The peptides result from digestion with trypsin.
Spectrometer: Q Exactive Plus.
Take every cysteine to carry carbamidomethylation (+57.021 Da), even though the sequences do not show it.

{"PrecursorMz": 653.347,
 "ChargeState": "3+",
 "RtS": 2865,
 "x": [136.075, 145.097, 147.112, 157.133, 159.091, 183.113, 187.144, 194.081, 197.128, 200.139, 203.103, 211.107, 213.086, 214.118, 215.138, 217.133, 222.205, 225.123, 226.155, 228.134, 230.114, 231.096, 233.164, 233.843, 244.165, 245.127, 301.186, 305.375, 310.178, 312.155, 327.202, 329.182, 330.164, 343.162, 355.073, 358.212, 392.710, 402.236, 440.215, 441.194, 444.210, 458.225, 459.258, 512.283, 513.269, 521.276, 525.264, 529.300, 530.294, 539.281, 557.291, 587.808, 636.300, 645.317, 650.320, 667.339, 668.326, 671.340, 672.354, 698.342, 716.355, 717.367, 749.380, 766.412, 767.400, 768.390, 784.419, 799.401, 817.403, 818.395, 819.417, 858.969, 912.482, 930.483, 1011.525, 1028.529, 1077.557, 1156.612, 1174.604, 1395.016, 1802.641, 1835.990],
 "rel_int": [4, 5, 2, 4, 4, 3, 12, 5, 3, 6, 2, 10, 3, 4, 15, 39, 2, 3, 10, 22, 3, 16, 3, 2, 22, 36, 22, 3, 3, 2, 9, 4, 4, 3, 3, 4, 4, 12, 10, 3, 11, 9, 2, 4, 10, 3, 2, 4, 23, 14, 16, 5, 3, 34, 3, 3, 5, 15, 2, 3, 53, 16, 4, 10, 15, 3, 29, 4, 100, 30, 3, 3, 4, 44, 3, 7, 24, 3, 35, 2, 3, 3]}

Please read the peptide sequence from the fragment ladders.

The uncharged mass of the precursor at m/z 653.347 (3+) is 1957.019 Da.

Reading the y ions from the C-terminus, with water plus a proton (19.018) as the start:
y1 147.112: +128.094 = K
y2 244.165: +97.053 = P
y3 301.186: +57.021 = G
y4 402.236: +101.050 = T
y5 530.294: +128.058 = Q
y6 645.317: +115.023 = D
y7 716.355: +71.038 = A
y8 817.403: +101.048 = T
y9 930.483: +113.080 = L/I
y10 1077.557: +147.074 = F
y11 1174.604: +97.047 = P
Remaining mass between the last y ion and MH+: 783.42 = residues left unassigned

b fragments, read from the N-terminus, starting with one proton (1.007):
b2 228.134: +227.127 = a gap consistent with A + R, or L/I + N, or Q + V
b3 329.182: +101.048 = T
b4 458.225: +129.043 = E
b5 557.291: +99.066 = V
b6 671.340: +114.049 = N
b7 784.419: +113.079 = L/I
b9 1028.529: +244.110 = a gap consistent with F + P, or L/I + M

Result: [gap 227.127]TEVNLPFLTADQTGPK, incomplete where a mass is shown. I and L are not distinguished.

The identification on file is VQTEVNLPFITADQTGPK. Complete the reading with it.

227.127 Da is VQ, whose residues add up to 227.127.
Peptide mass: 1957.016 Da (calculated).

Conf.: very strong, 99%
Fragment annotation: y1 +K at 147.112; y2 +P at 244.165; y3 +G at 301.186; y4 +T at 402.236; y5 +Q at 530.294; y6 +D at 645.317; y7 +A at 716.355; y8 +T at 817.403; y9 +I at 930.483; y10 +F at 1077.557; y10^2 at 539.281; y11 +P at 1174.604; y11^2 at 587.808; b2 +VQ at 228.134; b3 +T at 329.182; b4 +E at 458.225; b5 +V at 557.291; b6 +N at 671.340; b7 +L at 784.419; b9 +PF at 1028.529; y2-H2O at 226.155; y5-H2O at 512.283; y5-NH3 at 513.269; y7-H2O at 698.342; y8-H2O at 799.401; y9-H2O at 912.482; b2-NH3 at 211.107; b3-NH3 at 312.155; b4-H2O at 440.215; b4-NH3 at 441.194; b7-H2O at 766.412; b7-NH3 at 767.400; a2 at 200.139; a5 at 529.300; int(IT-CO) at 187.144; int(IT-H2O) at 197.128; int(TE-CO) at 203.103; int(TE-H2O) at 213.086; int(VN) at 214.118; int(IT) at 215.138; int(PF-CO) at 217.133; int(QT) at 230.114; int(TE) at 231.096; int(PF) at 245.127; int(VNL) at 327.202; int(TEV) at 330.164; int(EVN) at 343.162; int(LPF) at 358.212; int(TEVN) at 444.210; int(PFIT) at 459.258